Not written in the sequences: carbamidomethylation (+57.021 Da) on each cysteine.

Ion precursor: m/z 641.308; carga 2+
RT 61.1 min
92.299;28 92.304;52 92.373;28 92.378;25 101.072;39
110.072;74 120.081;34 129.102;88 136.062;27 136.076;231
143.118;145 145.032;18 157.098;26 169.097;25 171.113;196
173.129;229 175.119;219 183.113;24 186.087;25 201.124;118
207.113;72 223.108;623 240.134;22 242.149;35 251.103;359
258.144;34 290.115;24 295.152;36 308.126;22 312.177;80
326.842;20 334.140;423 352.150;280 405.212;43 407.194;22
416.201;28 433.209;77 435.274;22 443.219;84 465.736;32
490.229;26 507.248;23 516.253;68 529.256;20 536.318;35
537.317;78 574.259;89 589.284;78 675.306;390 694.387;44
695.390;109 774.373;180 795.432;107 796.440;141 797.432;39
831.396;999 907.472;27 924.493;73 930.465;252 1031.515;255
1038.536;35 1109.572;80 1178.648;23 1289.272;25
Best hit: SYTVGVTMMHR, probability 99%
Modified residues: none; Chemical formula: C54H88N16O16S2; Share of listed intensity explained: 76%; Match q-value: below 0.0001; Taxon: Mus musculus; Precursor neutral mass: 1280.601 Da
Explained peaks:
H immonium: 110.072
VG-CO internal: 129.102
Y immonium: 136.076
VG internal: 157.098
TV-CO internal: 173.129
y1: 175.119
TV-H2O internal: 183.113
TV internal: 201.124
a2: 223.108
TVG-H2O internal: 240.134
b2: 251.103
TVG internal: 258.144
y2-NH3: 295.152
y2: 312.177
b3-H2O: 334.140
b3: 352.150
y7-H2O++: 407.194
y7++: 416.201
b4-H2O: 433.209
y3: 443.219
y8++: 465.736
b5-H2O: 490.229
y9++: 516.253
y4: 574.259
y10-NH3++: 589.284
y5: 675.306
y6: 774.373
y7: 831.396
y8: 930.465
y9: 1031.515

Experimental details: The specimen is from Mus musculus. Lysis in 100 mM sodium carbonate; 20,000 g pellet as membrane fraction solubilised in RIPA; FASP digestion with trypsin/LysC; nano-LC C18 EASY-Spray column on Q Exactive, label-free (LFQ). Conditions of this sample: strain: MC38; tumor type: colorectal cancer; extract: membrane-enriched fraction. Digest: trypsin. Peptides were fragmented with HCD and the spectra were recorded on Q Exactive.